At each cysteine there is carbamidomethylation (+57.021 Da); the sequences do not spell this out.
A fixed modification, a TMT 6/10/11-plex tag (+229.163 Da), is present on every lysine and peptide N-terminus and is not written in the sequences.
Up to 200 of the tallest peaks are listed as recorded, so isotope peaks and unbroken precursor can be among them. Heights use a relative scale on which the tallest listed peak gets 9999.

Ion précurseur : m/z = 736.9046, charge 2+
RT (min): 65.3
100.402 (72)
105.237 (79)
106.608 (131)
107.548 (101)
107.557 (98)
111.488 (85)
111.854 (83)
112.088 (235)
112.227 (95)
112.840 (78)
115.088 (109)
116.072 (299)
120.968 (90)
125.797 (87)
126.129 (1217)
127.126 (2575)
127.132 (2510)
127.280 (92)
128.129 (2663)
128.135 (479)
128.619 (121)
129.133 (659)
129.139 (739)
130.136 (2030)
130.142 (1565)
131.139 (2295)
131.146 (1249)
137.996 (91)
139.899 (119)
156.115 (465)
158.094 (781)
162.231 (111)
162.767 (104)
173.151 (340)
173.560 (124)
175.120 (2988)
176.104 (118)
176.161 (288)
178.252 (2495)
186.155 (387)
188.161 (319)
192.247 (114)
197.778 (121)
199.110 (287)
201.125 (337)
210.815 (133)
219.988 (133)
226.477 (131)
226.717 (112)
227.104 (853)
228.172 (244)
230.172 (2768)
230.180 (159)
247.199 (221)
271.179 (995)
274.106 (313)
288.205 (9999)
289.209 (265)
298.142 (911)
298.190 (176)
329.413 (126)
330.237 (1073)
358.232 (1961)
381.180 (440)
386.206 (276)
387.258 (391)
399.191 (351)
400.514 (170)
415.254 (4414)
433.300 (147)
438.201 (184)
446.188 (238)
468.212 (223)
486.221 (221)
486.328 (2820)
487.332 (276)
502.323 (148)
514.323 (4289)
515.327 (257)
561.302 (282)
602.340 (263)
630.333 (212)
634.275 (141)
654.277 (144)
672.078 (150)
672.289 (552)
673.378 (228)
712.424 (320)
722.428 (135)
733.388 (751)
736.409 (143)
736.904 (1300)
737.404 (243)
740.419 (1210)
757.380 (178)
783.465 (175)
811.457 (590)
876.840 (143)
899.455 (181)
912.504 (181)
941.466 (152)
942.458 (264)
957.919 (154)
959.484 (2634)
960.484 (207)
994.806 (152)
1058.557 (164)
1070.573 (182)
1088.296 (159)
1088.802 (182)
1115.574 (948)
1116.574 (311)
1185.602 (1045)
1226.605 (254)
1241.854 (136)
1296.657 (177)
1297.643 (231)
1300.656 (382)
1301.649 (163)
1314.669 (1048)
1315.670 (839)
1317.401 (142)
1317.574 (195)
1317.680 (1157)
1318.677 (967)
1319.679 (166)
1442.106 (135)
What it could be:
1) QGVPEATSADLR - high, 99%
Formula: C59[13C]4H106N17[15N]O22; Monoisotopic mass: 1471.7834 Da; Precursor mass error: +7.7 ppm; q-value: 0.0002; Protein: Ferredoxin (Dhaf_4322, B8FUQ7); Protein positions: 49-60; Organism: Desulfitobacterium hafniense; Neutral mass: 1471.795 Da; Stretches of unproven order: P4-E5, S8-A9
Ions assigned: 112.088 (immonium R-NH3) | 126.129 (reporter) | 127.126 (reporter) | 127.132 (reporter) | 128.129 (reporter) | 128.135 (reporter) | 129.133 (reporter) | 129.139 (reporter) | 130.136 (reporter) | 130.142 (reporter) | 131.139 (reporter) | 131.146 (reporter) | 158.094 (y1-NH3+) | 175.120 (y1+) | 199.110 (internal PE-CO) | 227.104 (internal PE) | 230.172 (tag ion) | 271.179 (y2-NH3+) | 274.106 (internal SAD) | 288.205 (y2+) | 289.209 (y2+ isotope) | 298.142 (internal PEA) | 330.237 (a1+) | 358.232 (b1+) | 386.206 (y3-NH3+) | 387.258 (a2+) | 399.191 (internal PEAT) | 415.254 (b2+) | 486.221 (internal PEATS) | 486.328 (a3+) | 487.332 (a3+ isotope) | 514.323 (b3+) | 515.327 (b3+ isotope) | 561.302 (y5+) | 712.424 (a5+) | 733.388 (y7+) | 736.904 (precursor++) | 737.404 (precursor++ isotope) | 740.419 (b5+) | 783.465 (a6+) | 811.457 (b6+) | 912.504 (b7+) | 941.466 (y9-H2O+) | 942.458 (y9-NH3+) | 959.484 (y9+) | 960.484 (y9+ isotope) | 1058.557 (y10+) | 1070.573 (b9+) | 1115.574 (y11+) | 1116.574 (y11+ isotope) | 1185.602 (b10+)

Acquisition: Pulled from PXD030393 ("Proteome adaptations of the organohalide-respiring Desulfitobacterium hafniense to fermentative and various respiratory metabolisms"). The biological source of the sample is Desulfitobacterium hafniense DCB-2. Sample details: strain: DCB-2; material: cells; extract: OFF-Gel peptide fraction; fraction: 01. Proteins were proteolysed with trypsin. Data were collected with HCD fragmentation on Orbitrap Fusion Lumos.